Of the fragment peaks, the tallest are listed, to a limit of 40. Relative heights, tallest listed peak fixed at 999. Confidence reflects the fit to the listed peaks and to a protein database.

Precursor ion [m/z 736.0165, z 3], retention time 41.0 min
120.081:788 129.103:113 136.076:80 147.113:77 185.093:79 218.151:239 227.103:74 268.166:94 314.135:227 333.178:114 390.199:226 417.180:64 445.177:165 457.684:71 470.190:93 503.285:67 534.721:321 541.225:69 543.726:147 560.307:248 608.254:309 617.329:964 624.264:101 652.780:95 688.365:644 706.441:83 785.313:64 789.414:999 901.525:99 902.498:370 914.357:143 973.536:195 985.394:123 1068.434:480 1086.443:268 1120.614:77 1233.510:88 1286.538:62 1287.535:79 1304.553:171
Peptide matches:
#1 SPEMPENEATFAITAGGIGDAK (probable)
PTMs: none
Calculated mass: 2205.0260 Da
Precursor error: +0.8 ppm
Share of listed intensity explained: 83%
Backbone bonds with an ion: 18 of 21
Order taken from the database: S1-P2, P5-N7
Explained peaks: 147.113 [y1] | 218.151 [y2] | 333.178 [y3] | 390.199 [y4] | 503.285 [y5] | 560.307 [y6] | 617.329 [y7] | 688.365 [y8] | 789.414 [y9] | 902.498 [y10] | 973.536 [y11] | 185.093 [b2] | 314.135 [b3] | 445.177 [b4] | 785.313 [b7] | 914.357 [b8] | 985.394 [b9] | 1086.443 [b10] | 1233.510 [b11] | 1304.553 [b12] | 129.103 [y1-H2O] | 1068.434 [b10-H2O] | 1286.538 [b12-H2O] | 1287.535 [b12-NH3] | 417.180 [a4] | 227.103 [internal PE] | 470.190 [internal PENE] | 541.225 [internal PENEA] | 120.081 [immonium F]

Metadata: This one is from Homo sapiens. Which fragmentation method? HCD.